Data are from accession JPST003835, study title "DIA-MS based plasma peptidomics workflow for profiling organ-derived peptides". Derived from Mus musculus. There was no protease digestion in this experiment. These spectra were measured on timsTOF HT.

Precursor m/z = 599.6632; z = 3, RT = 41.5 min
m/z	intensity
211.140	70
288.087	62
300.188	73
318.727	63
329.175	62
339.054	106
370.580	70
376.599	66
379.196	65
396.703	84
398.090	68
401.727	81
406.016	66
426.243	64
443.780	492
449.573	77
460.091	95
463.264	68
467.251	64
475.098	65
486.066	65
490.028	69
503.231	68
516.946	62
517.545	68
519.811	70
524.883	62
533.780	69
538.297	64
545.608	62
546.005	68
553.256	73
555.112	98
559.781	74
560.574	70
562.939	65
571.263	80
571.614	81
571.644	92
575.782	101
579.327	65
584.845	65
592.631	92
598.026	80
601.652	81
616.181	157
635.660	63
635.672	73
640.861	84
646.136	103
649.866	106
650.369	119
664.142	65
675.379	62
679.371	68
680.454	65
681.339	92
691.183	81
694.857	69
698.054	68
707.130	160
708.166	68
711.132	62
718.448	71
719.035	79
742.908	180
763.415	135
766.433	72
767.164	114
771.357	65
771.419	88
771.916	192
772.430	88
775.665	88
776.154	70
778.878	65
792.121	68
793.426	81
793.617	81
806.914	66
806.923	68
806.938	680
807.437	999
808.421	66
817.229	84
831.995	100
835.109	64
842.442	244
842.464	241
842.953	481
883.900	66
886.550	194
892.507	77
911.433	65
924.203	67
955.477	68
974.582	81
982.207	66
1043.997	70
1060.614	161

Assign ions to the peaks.
718.448,y6
886.550,y8 +PA
443.780,y8++
1060.614,y10 +SS
649.866,y12++ +TH
742.908,y13++ +W
771.419,y14++ +G
806.938,y15++ +A
842.442,y16++ +A
911.433,b9
640.861,y12-H2O++
559.781,b12-H2O++
650.369,y12++ M+1
807.437,y15++ M+1

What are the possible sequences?
1) LAAGWTHSSPAGFRLLL	firm, 99%